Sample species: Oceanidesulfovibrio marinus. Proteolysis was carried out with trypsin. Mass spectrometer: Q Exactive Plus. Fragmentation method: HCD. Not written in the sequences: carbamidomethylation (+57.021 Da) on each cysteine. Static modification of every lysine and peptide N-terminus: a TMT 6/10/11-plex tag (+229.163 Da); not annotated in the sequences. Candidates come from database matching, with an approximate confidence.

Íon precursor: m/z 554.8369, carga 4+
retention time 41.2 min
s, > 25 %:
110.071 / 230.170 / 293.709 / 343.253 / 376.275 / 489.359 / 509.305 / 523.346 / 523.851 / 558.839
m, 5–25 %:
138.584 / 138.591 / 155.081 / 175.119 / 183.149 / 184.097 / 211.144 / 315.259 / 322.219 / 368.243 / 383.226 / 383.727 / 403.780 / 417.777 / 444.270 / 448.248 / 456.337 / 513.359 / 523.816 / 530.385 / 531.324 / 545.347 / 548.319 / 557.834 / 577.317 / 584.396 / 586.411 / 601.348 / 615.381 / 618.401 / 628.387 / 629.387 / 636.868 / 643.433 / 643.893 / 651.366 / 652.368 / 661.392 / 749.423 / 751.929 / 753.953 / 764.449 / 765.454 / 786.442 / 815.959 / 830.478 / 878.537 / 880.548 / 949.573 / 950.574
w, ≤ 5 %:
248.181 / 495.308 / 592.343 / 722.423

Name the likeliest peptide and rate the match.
{"IGLAPAQHVLGTDAGPIK": 0.99}

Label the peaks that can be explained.
y1 = 376.275; y3^2 = 293.709; y2 = 489.359; tag ion = 230.170; imm H = 110.071; b8^2 = 509.305; b9^2 = 558.839; b1 = 343.253; y3 = 586.411; int PI-CO = 183.149; b13^2 = 751.929; b4 = 584.396; b7 = 880.548; int GP = 155.081; b10^2 = 615.381; b3 = 513.359; a1 = 315.259; b15^2 = 815.959; y4 = 643.433; int PI = 211.144; b11^2 = 643.893; y4^2 = 322.219

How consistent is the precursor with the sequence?
Against the calculated m/z of 554.8346, the error is +4.1 ppm.

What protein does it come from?
Diaminopimelate epimerase (dapF, A0A6P1ZCQ3), residues 85 to 102.

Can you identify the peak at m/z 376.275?
The ion y1 accounts for m/z 376.275: the last residue (K), charge 1+.

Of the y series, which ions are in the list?
y1, y2, y3 and y4.